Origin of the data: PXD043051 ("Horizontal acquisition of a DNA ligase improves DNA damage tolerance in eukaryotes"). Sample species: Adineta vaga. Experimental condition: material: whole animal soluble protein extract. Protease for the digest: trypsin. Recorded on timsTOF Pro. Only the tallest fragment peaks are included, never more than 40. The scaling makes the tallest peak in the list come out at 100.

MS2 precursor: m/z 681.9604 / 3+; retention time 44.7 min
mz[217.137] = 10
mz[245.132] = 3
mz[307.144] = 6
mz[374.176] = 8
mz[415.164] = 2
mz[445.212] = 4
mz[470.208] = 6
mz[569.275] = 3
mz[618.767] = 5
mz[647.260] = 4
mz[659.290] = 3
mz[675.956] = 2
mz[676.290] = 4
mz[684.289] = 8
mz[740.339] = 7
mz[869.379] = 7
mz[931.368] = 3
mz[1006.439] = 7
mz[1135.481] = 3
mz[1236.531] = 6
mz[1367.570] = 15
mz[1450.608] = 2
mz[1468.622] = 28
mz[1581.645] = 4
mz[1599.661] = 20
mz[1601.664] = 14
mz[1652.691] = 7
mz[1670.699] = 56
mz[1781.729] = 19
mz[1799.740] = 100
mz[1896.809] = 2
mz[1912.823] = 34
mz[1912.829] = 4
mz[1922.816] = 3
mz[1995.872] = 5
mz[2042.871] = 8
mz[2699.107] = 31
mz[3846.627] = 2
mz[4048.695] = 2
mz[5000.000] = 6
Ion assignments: y_15+ 1799.74 | y_14+ 1670.70 | y_16+ 1912.82 | y_12+ 1468.62 | y_13+ 1599.66 | y_15-H2O+ 1781.73 | y_11+ 1367.57 | a_2+ 217.14 | b_3+ 374.18 | y_11++ 684.29 | y_14-H2O+ 1652.69 | y_3+ 470.21 | y_10+ 1236.53 | y_2+ 307.14 | y_10++ 618.77 | p-NH3+++ 676.29 | y_13-H2O+ 1581.65 | b_4+ 445.21 | b_2+ 245.13 | y_4+ 569.28 | b_6-H2O+ 659.29 | p-H2O+++ 675.96 | y_12-H2O+ 1450.61
Putative peptide: MLEAMTMAEH(+15.99)EGQVYC(+57.02)K
Assignment confidence: 90%
Next best: MLEAMTM(+15.99)AEHEGQVYC(+57.02)K, probability 5%
Too few site-determining ions to place the modification firmly.
Modified residues: oxidation on H10 and carbamidomethylation on C16
Molecular formula: C84H134N22O29S4
Mass error: +1.2 ppm
Matched intensity: 76%